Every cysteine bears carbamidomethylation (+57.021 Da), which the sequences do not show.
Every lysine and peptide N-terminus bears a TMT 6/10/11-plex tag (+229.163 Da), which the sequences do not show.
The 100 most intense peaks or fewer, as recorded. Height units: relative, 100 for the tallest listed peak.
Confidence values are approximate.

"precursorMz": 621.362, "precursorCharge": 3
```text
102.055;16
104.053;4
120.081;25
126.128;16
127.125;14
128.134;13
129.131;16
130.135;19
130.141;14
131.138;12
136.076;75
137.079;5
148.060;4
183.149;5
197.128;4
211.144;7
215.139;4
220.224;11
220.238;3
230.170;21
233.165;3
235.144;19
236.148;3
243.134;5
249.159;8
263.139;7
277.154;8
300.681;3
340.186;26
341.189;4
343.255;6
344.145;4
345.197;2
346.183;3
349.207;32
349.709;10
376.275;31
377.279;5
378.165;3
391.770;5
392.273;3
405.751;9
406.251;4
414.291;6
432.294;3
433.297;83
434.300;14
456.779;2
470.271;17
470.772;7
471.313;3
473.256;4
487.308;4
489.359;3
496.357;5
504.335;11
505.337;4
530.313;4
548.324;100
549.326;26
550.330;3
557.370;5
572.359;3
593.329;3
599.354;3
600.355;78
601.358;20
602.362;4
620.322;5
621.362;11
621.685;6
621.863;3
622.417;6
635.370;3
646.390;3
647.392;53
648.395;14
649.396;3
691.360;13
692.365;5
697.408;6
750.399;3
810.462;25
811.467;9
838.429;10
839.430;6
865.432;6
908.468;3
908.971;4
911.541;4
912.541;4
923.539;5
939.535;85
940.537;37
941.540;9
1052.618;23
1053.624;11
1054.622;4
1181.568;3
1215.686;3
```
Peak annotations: 102.055 = imm E, 126.128 = reporter ion, 127.125 = reporter ion, 128.134 = reporter ion, 129.131 = reporter ion, 130.135 = reporter ion, 130.141 = reporter ion, 131.138 = reporter ion, 136.076 = imm Y, 137.079 = imm Y iso1, 183.149 = int. PL-CO, 211.144 = int. PL, 215.139 = int. LE-CO, 230.170 = whole tag, 235.144 = int. YV-CO, 236.148 = int. YV-CO iso1, 243.134 = int. LE, 249.159 = int. IY-CO, 263.139 = int. YV, 277.154 = int. IY, 340.186 = int. EPL, 341.189 = int. EPL iso1, 343.255 = b1, 376.275 = y1, 377.279 = y1 iso1, 378.165 = int. YVN[Deamidated], 414.291 = b2, 433.297 = y2, 434.300 = y2 iso1, 471.313 = b3, 530.313 = y3-H2O, 548.324 = y3, 549.326 = y3 iso1, 550.330 = y3 iso2, 572.359 = a4, 600.355 = b4, 601.358 = b4 iso1, 602.362 = b4 iso2, 621.362 = parent+++, 647.392 = y4, 648.395 = y4 iso1, 649.396 = y4 iso2, 697.408 = b5, 810.462 = y5, 811.467 = y5 iso1, 911.541 = a7, 912.541 = a7 iso1, 923.539 = y6, 939.535 = b7, 940.537 = b7 iso1, 941.540 = b7 iso2, 1052.618 = b8, 1053.624 = b8 iso1, 1054.622 = b8 iso2, 1215.686 = b9
Likeliest peptide: LAGEPLEIYVN[Deamidated]GK (confidence 0.99)
Mods: deamidation on N11
Formula: C80[13C]8H142N16[15N]2O25
Theoretical neutral mass: 1861.0603 Da
Share of listed intensity explained: 78%
Backbone bonds with an ion: 11 of 12
From protein: Flagellar motor switch protein FliN (fliN, A0A6P1ZJV5)
Position in protein: 152-164
Precursor neutral mass: 1861.064 Da
Order not shown by the fragments: L6-E7

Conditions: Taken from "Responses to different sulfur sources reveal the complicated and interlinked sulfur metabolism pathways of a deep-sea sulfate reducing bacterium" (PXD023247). Sampled organism(s): Oceanidesulfovibrio marinus. Experimental condition: run type: fraction series; strain: CS1; material: cells. Proteins were digested with trypsin. Instrument: Q Exactive Plus (fragmentation by HCD).